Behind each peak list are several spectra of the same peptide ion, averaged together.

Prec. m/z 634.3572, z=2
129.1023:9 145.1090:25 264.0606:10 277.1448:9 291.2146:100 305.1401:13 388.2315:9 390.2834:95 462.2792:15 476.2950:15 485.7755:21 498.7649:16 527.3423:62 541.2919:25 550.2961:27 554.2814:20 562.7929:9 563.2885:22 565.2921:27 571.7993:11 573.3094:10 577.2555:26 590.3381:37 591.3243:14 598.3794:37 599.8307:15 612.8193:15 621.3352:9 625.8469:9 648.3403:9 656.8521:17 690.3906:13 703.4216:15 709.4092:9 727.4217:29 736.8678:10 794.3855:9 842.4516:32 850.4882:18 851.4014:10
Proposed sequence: (+144.10)-C(+57.02)IFINANK(+144.10), 0.99
Elemental formula: C51[13C]6H94N14[15N]2O14S
Calculated mass: 1266.6998 Da
Intensity explained: 33%
Bonds covered: 6 of 7
Order not fixed by the main ion series: A6-N7
Assignments:
cleaved tag	145.1090
a1+	277.1448
y1+	291.2146
b1+	305.1401
y2-NH3+	388.2315
y3+	476.2950
b3+	565.2921
y4-NH3+	573.3094
y4+	590.3381
parent-NH3++	625.8469
y5+	703.4216
y6+	850.4882

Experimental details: Sample: Plasmodium falciparum. For these spectra the fragmentation method was HCD.